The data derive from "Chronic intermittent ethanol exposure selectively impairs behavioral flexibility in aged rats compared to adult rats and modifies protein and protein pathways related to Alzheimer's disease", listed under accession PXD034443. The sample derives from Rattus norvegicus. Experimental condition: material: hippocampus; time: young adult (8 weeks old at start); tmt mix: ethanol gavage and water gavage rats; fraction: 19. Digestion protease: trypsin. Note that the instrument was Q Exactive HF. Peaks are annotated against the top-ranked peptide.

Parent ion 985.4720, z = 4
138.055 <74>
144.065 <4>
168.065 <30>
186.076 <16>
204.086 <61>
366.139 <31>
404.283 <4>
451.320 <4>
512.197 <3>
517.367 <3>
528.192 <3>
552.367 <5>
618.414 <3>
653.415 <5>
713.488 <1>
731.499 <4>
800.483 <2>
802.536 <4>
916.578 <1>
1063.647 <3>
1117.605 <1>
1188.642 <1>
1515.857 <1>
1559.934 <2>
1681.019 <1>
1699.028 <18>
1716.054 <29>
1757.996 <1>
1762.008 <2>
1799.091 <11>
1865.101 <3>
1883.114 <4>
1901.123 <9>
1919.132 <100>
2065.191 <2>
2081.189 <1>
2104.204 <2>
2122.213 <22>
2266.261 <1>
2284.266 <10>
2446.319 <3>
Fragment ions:
138.06	HexNAc fragment oxonium
144.07	HexNAc fragment oxonium
168.07	HexNAc-2H2O oxonium
186.08	HexNAc-H2O oxonium
204.09	HexNAc oxonium
366.14	HexHexNAc oxonium
404.28	b1
451.32	y1
512.20	HexHexNAcFuc oxonium
517.37	b2
528.19	Hex2HexNAc oxonium
552.37	y2
618.41	b3
653.42	y3
713.49	b4-H2O
731.50	b4
800.48	y4
802.54	b5
916.58	b6
1063.65	b7
1716.05	Y0
1919.13	Y1
2065.19	Y1+Fuc
2122.21	Y2
2284.27	Y3
2446.32	Y4
Plausible peptides: {"[TMTpro]-VLTLANFTTK[TMTpro] plus an N-glycan near 2223 Da; its composition is open": "probable"}
Measured neutral mass: 3937.859 Da